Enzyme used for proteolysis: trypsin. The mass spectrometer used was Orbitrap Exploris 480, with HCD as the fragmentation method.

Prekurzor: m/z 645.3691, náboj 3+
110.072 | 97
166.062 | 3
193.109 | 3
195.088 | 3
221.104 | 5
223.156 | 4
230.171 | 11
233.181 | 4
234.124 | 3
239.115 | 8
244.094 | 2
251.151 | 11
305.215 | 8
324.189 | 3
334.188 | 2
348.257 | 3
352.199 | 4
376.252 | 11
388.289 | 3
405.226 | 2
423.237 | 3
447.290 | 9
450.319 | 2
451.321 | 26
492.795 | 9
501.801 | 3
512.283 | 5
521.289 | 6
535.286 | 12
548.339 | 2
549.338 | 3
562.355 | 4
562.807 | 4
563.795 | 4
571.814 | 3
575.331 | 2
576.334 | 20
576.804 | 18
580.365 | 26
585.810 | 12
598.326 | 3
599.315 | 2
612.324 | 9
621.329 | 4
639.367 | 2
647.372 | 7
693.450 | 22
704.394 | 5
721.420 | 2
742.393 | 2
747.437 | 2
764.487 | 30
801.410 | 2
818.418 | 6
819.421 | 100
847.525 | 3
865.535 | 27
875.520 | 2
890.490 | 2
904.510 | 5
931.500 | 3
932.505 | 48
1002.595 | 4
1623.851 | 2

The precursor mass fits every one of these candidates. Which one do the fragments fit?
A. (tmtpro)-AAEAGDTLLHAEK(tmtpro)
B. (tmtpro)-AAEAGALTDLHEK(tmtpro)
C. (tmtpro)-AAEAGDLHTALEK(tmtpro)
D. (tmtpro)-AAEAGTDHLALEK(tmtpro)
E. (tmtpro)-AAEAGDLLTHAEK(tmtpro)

Selected: C, (tmtpro)-AAEAGDLHTALEK(tmtpro). Counting the matched b and y ions gives 9 for A, 8 for B, 18 for C, 12 for D and 12 for E.

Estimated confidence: secure
Peak labels: 451.321 y1; 580.365 y2; 693.450 y3; 764.487 y4; 865.535 y5; 1002.595 y6; 501.801 y6²⁺; 376.252 b1; 447.290 b2; 576.334 b3; 647.372 b4; 704.394 b5; 819.421 b6; 932.505 b7; 535.286 b8²⁺; 585.810 b9²⁺; 621.329 b10²⁺; 742.393 b12²⁺; 562.355 y2-H2O; 847.525 y5-H2O; 492.795 y6-H2O²⁺; 549.338 y7-H2O²⁺; 801.410 b6-H2O; 576.804 b9-H2O²⁺; 612.324 b10-H2O²⁺; 348.257 a1; 548.339 a3; 904.510 a7; 639.367 parent-H2O³⁺; 221.104 int(HT-H2O); 223.156 int(LH-CO); 239.115 int(HT); 244.094 int(AGD); 251.151 int(LH); 334.188 int(LHT-H2O); 352.199 int(LHT); 423.237 int(LHTA); 110.072 Imm-H; 305.215 tag ion